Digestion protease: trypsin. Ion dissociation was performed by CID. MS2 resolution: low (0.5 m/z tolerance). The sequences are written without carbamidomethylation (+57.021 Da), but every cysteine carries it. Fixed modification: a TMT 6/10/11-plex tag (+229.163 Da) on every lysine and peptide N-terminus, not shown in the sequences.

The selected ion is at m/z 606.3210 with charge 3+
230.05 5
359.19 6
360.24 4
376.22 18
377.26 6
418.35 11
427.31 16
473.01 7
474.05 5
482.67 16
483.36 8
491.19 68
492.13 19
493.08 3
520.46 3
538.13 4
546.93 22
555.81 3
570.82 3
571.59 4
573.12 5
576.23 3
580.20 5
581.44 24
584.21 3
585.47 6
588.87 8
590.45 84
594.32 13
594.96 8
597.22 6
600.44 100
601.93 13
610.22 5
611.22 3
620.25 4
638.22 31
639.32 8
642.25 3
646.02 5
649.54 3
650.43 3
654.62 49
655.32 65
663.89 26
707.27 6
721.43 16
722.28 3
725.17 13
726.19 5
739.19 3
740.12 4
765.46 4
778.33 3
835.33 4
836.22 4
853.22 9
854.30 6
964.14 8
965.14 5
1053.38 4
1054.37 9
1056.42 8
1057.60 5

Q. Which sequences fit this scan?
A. IYSNAGEQSFDK
P(correct): 99%
Close rivals: n/a

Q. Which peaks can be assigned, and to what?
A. 600.44 (parent-H2O+++), 590.45 (b9++), 491.19 (y2), 654.62 (b10-H2O++), 638.22 (y3), 663.89 (b10++), 581.44 (b9-H2O++), 546.93 (b8++ or y8-H2O++), 492.13 (y2 13C), 376.22 (y1), 427.31 (y5++), 721.43 (b11++), 482.67 (b7++ or y6-H2O++), 725.17 (y4), 418.35 (b6++), 853.22 (y5), 964.14 (b7), 639.32 (y3 13C), 377.26 (y1 13C), 965.14 (b7 13C), 726.19 (y4 13C), 620.25 (y3-H2O), 836.22 (y5-NH3), 778.33 (b5), 555.81 (y8++)

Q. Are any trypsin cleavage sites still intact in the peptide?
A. No site was missed.